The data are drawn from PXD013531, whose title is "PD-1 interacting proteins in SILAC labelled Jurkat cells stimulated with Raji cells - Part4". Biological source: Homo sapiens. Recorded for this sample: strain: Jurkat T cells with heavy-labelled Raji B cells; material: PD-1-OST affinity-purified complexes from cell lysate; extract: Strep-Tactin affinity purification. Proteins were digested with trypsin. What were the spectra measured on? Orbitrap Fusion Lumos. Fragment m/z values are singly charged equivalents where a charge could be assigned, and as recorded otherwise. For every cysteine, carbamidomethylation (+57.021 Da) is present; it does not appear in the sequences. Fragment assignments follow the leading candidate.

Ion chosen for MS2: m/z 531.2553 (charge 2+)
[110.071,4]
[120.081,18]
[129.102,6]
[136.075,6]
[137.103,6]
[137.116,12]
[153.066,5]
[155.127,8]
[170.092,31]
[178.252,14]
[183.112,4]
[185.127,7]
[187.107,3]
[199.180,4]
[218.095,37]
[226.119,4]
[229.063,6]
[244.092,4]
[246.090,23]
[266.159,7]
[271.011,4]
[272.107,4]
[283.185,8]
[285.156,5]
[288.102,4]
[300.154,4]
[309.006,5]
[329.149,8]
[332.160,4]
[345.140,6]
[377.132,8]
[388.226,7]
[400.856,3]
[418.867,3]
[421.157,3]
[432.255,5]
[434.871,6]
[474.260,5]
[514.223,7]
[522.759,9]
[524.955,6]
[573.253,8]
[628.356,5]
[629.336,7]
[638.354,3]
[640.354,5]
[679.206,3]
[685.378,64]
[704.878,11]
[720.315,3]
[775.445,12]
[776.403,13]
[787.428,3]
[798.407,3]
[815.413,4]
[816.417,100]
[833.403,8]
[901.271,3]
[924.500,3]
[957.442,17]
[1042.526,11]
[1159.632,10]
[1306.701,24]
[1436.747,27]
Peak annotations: y1 (155.13) | y2 (283.19) | y5 (628.36) | y6 (685.38) | y7 (816.42) | b2 (246.09) | b3 (377.13) | y1-H2O (137.12) | y2-NH3 (266.16) | y7-H2O (798.41) | b2-NH3 (229.06) | a2 (218.10) | internal MMGT (421.16)
Match: NMMGTMIQK[+8.0142]
Chance of being right: 99%
Also possible: -
Modifications: a heavy SILAC label on K9
Monoisotopic mass: 1060.4959 Da
Precursor error: +0.1 ppm
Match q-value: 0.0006
Organism: Homo sapiens
Measured neutral mass: 1060.496 Da
Order taken from the database: N1-M2, T5-I7